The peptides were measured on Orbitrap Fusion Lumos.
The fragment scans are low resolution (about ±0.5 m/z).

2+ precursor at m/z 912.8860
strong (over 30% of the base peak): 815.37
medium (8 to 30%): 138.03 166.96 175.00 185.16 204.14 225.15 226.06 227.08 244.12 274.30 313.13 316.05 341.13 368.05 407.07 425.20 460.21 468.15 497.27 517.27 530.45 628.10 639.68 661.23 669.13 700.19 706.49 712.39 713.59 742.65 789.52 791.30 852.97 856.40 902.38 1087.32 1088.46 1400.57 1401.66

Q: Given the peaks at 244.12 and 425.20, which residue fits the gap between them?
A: A gap of 181.08 fits threonine (T) with phosphorylation, residue mass 181.01.

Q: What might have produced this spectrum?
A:
- ENT(+79.97)PSEANLQEEEVR (confidence 98%)

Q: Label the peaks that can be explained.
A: 175.00 [y1+], 227.08 [b2-NH3+], 244.12 [b2+], 274.30 [y2+], 407.07 [b3-H2O+], 425.20 [b3+], 661.23 [y5+], 742.65 [y13-H3PO4++], 789.52 [y6+], 791.30 [b7-H2O+ or y13++], 902.38 [y7+], 1400.57 [y12+], 1401.66 [y12+ isotope]